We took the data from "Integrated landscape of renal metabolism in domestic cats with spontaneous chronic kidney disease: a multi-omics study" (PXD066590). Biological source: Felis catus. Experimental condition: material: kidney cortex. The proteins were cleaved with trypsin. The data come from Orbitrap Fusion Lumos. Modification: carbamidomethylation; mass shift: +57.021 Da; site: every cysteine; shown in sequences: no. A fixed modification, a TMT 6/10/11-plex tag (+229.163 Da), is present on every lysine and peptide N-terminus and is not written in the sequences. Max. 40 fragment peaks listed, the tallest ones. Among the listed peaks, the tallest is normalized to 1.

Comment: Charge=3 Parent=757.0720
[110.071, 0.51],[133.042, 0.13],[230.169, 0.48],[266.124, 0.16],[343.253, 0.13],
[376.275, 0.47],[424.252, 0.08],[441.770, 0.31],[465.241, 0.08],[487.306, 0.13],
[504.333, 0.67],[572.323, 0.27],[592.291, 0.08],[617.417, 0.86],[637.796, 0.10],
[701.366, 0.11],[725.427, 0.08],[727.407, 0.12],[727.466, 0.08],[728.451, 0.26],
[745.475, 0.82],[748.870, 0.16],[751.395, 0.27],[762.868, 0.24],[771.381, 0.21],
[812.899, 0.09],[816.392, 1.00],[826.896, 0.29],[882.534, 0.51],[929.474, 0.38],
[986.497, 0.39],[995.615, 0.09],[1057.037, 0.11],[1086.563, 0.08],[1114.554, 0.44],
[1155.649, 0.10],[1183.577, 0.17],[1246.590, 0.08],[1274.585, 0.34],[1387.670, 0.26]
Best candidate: LNDEDLGQCLHQIQK [confident, 99%]
Mods: only the fixed ones; Chemical formula: C91[13C]8H163N25[15N]2O31S; Bonds covered: 13 of 14; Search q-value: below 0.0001; Precursor neutral mass: 2268.194 Da; Order not fixed by the main ion series: N2-D3
Annotation: {"376.275": "y1", "504.333": "y2", "617.417": "y3", "745.475": "y4", "882.534": "y5", "441.770": "y5^2", "995.615": "y6", "1155.649": "y7", "727.407": "y10^2", "343.253": "b1", "572.323": "b3", "701.366": "b4", "816.392": "b5", "929.474": "b6", "986.497": "b7", "1114.554": "b8", "1274.585": "b9", "1387.670": "b10", "762.868": "b11^2", "826.896": "b12^2", "487.306": "y2-NH3", "727.466": "y4-H2O", "728.451": "y4-NH3", "1086.563": "a8", "1246.590": "a9", "751.395": "parent-NH3^3", "266.124": "HQ internal", "110.071": "H immonium", "133.042": "C(cam) immonium", "230.169": "intact tag"}